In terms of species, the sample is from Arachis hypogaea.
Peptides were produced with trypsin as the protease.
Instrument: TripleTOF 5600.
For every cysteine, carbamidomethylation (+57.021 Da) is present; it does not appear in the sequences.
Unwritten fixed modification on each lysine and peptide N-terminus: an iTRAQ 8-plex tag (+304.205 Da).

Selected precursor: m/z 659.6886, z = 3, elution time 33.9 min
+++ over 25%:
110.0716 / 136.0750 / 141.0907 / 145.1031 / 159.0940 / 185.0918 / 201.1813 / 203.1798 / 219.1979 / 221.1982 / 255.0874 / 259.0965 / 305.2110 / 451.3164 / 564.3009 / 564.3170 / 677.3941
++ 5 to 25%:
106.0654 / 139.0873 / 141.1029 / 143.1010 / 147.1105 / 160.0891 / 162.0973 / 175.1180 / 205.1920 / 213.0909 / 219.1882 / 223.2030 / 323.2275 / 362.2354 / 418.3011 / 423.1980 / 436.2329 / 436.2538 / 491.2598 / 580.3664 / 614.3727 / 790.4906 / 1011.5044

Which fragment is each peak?
451.32 y1 | 614.37 y2 | 436.25 b1 | 564.32 b2 | 677.39 b3 | 790.49 b4 | 136.08 immonium Y | 305.21 cleaved tag

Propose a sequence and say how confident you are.
1) MQIIEEADEYK 99%

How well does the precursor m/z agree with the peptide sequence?
A theoretical m/z of 659.6868 puts the error at +2.7 ppm.